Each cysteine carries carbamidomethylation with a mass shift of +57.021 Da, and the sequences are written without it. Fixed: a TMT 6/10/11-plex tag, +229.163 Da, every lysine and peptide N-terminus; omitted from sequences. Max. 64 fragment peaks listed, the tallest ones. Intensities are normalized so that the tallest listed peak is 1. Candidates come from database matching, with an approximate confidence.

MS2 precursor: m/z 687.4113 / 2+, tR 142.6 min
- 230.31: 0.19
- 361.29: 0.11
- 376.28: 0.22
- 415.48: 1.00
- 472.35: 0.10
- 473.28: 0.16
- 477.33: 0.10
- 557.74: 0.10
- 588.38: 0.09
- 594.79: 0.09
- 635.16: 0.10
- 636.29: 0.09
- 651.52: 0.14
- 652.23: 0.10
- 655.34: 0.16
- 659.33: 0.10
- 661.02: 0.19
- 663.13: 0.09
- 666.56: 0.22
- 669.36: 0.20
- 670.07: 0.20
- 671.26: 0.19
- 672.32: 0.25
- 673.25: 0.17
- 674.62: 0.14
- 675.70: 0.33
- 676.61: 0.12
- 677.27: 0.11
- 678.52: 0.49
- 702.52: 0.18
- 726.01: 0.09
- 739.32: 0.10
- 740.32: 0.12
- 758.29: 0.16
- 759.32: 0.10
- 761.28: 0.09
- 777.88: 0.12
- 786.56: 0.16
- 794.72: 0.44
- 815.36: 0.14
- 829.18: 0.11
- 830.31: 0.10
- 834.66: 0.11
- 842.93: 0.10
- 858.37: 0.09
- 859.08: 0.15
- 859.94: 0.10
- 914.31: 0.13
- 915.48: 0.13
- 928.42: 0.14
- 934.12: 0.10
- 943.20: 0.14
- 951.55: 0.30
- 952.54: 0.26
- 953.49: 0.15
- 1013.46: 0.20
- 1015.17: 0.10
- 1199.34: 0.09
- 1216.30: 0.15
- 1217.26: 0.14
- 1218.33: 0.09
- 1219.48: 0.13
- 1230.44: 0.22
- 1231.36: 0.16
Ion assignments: y6 = 672.32, y7 +N = 786.56, y9 +VQ = 1013.46, b1 +M = 361.29, b3 +VQ = 588.38, b4 +N = 702.52, b5 +L = 815.36, b6 +L = 928.42, parent-H2O^2 = 678.52
Interpretation: MVQNLLSLAR
Match confidence: firm
Formula: C57[13C]4H109N16[15N]O16S
Calculated mass: 1372.8063 Da
Error: +1.2 ppm
Matched intensity: 17%
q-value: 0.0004
Protein's organism: Homo sapiens

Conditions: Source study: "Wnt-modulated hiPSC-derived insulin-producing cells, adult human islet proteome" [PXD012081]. Origin (species): Homo sapiens. The sample: run type: fraction series; material: hiPSC-derived pancreatic endocrine cells and adult pancreatic islets (mixed in TMT pool); extract: basic pH reversed-phase peptide fraction. The protease used was trypsin. Run on Orbitrap Fusion, fragmented with CID. Expect fragment mass errors of up to 0.5 m/z.